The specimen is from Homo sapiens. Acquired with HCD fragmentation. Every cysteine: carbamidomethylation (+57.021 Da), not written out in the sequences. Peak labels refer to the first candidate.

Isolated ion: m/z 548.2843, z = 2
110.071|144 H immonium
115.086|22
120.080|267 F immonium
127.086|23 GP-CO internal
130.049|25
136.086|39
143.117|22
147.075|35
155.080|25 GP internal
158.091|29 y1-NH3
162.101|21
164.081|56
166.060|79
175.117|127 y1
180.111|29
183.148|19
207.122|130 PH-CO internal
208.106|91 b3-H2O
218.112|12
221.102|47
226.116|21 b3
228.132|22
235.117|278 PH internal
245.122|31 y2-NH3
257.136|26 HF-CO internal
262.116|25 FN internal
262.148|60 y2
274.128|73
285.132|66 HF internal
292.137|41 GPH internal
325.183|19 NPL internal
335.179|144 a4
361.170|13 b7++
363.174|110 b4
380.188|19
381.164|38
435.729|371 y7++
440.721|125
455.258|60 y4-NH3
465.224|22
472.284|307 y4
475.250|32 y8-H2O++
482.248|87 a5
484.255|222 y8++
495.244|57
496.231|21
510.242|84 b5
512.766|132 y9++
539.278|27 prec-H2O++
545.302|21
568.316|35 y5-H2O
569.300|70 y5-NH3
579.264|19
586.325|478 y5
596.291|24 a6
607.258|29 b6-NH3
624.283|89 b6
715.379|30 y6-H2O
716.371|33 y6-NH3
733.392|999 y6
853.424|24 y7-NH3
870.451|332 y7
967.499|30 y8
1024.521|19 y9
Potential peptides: {"AGPHFNPLSR": "99%"}
PTMs: none
Chemical formula: C49H74N16O13
Monoisotopic mass: 1094.5621 Da
Precursor mass error: -7.4 ppm
Neutral mass: 1094.554 Da
Residues whose order the peaks leave open: none